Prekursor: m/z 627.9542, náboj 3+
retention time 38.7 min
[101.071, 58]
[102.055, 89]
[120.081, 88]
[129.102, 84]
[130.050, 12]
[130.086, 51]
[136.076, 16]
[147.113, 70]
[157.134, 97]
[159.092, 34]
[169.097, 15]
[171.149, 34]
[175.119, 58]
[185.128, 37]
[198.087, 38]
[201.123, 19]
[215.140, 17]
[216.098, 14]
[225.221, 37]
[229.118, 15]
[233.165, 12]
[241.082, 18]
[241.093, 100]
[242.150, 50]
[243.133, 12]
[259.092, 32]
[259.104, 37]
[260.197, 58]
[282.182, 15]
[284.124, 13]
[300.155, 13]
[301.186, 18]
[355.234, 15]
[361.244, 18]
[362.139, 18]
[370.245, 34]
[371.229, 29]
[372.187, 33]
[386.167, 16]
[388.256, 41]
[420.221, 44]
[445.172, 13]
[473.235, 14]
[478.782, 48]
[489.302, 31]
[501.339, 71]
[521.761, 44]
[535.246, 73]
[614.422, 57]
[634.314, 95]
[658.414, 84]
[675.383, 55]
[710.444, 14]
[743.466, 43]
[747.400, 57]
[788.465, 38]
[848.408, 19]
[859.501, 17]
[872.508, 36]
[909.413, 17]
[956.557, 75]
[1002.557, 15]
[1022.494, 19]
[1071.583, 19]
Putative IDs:
- VDM[+15.9949]TC[+57.0215]EEEEELLQLK, probability 99%
Molecular formula: C77H128N18O32S2
Calculated monoisotopic mass: 1880.8383 Da
Mass error: +1.3 ppm
Matched intensity: 31%
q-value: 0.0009
Taxon: Mus musculus
Measured neutral mass: 1880.841 Da
Annotated peaks: 101.071 (imm. Q) | 102.055 (imm. E) | 129.102 (y1-H2O+) | 130.086 (y1-NH3+) | 147.113 (y1+) | 260.197 (y2+) | 362.139 (b3+) | 370.245 (y3-H2O+) | 371.229 (y3-NH3+) | 388.256 (y3+) | 445.172 (b4-H2O+) | 501.339 (y4+) | 614.422 (y5+) | 743.466 (y6+) | 872.508 (y7+)

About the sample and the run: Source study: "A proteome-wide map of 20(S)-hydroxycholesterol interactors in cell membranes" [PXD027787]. The sample is from Mus musculus. Sample conditions: strain: NIH3T3; material: cell lysate; extract: biotinylated 20(S)-hydroxycholesterol probe pulldown. Digested with trypsin. Fragmentation type: HCD.